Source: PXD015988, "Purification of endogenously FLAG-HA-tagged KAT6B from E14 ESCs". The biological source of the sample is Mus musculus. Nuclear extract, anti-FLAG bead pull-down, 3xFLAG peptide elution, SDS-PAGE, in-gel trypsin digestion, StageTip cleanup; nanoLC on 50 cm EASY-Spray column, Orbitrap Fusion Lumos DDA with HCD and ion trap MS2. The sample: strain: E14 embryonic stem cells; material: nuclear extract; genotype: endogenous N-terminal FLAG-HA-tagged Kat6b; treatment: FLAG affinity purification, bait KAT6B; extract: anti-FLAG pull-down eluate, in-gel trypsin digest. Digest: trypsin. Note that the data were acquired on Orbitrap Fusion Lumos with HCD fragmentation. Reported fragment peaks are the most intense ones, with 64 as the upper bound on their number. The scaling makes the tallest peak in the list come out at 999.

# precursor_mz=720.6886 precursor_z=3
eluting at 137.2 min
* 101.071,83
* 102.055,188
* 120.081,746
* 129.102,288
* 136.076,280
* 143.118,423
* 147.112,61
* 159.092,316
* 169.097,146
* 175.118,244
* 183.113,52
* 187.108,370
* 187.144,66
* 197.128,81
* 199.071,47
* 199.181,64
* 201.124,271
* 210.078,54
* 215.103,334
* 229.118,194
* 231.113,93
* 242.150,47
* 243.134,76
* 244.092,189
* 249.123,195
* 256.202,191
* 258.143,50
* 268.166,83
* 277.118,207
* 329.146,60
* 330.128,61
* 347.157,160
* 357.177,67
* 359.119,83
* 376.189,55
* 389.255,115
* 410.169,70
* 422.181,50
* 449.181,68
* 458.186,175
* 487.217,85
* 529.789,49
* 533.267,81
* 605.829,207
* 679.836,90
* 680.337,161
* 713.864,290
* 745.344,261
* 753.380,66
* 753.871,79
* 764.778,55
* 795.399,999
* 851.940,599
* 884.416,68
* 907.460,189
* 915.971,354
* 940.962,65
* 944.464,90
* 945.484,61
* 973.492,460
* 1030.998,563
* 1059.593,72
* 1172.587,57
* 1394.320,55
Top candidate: VDDQIYSEFREIFETLR
Confidence: high
Modifications: none; Elemental formula: C97H146N24O32; Calculated mass: 2159.0535 Da; Precursor error: -4.4 ppm; Backbone bonds with an ion: 8 of 16; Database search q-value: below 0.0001; Organism: Mus musculus
Labelled peaks: 175.118 (y1), 605.829 (y9^2), 713.864 (y11^2), 795.399 (y12^2), 851.940 (y13^2), 915.971 (y14^2), 973.492 (y15^2), 1030.998 (y16^2), 215.103 (b2), 330.128 (b3), 458.186 (b4), 907.460 (y14-17^2), 187.108 (a2), 242.150 (internal QI), 243.134 (internal EI), 244.092 (internal DQ), 249.123 (internal EF-28), 277.118 (internal EF), 357.177 (internal DQI), 359.119 (internal DDQ), 101.071 (immonium Q), 102.055 (immonium E), 120.081 (immonium F), 136.076 (immonium Y)